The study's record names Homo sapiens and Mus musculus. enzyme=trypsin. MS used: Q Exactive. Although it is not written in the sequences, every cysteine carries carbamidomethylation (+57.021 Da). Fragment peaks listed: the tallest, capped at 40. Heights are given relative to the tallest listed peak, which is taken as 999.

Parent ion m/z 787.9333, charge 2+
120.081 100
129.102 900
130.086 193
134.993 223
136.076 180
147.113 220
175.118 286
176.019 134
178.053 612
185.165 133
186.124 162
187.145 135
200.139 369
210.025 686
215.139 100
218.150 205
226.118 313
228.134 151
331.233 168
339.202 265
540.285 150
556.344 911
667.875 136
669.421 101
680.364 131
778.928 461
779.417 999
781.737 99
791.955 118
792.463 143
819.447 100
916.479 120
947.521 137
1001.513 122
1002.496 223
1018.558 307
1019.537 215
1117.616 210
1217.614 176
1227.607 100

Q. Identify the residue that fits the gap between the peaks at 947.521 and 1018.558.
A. The step is 71.037; alanine (A) has residue mass 71.037 and matches it.

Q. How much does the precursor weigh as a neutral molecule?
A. With 1.00728 as the proton mass, (m/z − 1.00728) × 2 = 1573.852 Da.

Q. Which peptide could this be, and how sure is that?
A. QSGGKVADYIPQLAK
Reliability: confident, 99%

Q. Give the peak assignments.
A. 779.417: parent-NH3(2+) | 556.344: y5 | 129.102: y1-H2O | 778.928: parent-H2O(2+) | 200.139: y2-H2O | 226.118: PQ internal | 1018.558: y9 | 339.202: IPQ internal | 1002.496: b10-NH3 | 147.113: y1 | 1117.616: y10 | 218.150: y2 | 130.086: y1-NH3 | 136.076: immonium Y | 331.233: y3 | 186.124: GK internal | 947.521: y8 | 1001.513: b10-H2O | 669.421: y6 | 1227.607: b12-NH3

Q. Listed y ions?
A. y1, y2, y3, y5, y6, y8, y9 and y10.

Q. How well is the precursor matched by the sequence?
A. +3.6 ppm, based on a calculated m/z of 787.9305.

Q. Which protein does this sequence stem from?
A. Glutaminase kidney isoform, mitochondrial (GLS, O94925, Homo sapiens), residues 241 to 255; it is shared, with other genes numbering 1.

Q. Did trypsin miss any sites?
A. The peptide has 1, after K5.